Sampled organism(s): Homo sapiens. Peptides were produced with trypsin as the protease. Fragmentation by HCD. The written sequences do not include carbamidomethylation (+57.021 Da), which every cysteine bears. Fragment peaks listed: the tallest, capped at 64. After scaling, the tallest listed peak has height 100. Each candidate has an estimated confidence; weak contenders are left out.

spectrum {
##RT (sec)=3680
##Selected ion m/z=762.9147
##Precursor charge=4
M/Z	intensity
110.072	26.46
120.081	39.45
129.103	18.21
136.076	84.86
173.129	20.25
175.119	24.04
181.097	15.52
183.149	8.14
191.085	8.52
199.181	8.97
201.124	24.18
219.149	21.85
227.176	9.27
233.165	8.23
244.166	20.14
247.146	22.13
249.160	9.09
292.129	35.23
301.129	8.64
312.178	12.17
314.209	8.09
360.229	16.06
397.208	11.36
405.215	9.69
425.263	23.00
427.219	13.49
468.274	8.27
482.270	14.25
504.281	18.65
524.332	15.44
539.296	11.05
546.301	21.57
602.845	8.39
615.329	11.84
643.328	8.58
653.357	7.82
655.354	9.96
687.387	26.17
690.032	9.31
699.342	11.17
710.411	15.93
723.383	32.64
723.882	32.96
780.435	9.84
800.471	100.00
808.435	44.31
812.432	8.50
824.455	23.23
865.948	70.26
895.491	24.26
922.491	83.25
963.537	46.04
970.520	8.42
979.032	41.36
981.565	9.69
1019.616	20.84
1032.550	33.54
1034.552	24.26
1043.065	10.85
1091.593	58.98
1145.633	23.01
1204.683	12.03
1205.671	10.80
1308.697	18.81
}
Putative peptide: [Acetyl]-SMVKSLLYQILDGIHYLHANWVLHR - near certain
Calculated mass: 3047.6168 Da
From protein: Cyclin-dependent kinase 19 (CDK19, Q9BWU1)
Position in protein: 126-150
Observed mass: 3047.630 Da
Explained peaks:
- 110.072: imm H
- 136.076: imm Y
- 173.129: int SL-CO
- 175.119: y1
- 199.181: int LL-CO
- 201.124: int SL
- 227.176: int LL
- 292.129: int YQ
- 301.129: int HY
- 312.178: y2
- 314.209: int SLL
- 405.215: int LYQ
- 425.263: y3
- 524.332: y4
- 539.296: y13 3+
- 615.329: y15 3+
- 710.411: y5
- 723.383: y11 2+
- 723.882: y11 2+ iso1
- 808.435: y13 2+
- 824.455: y6
- 865.948: y14 2+
- 895.491: y7
- 922.491: y15 2+
- 970.520: y16-NH3 2+
- 979.032: y16 2+
- 1032.550: y8
- 1034.552: y17-NH3 2+
- 1043.065: y17 2+
- 1145.633: y9
- 1205.671: b10
- 1308.697: y10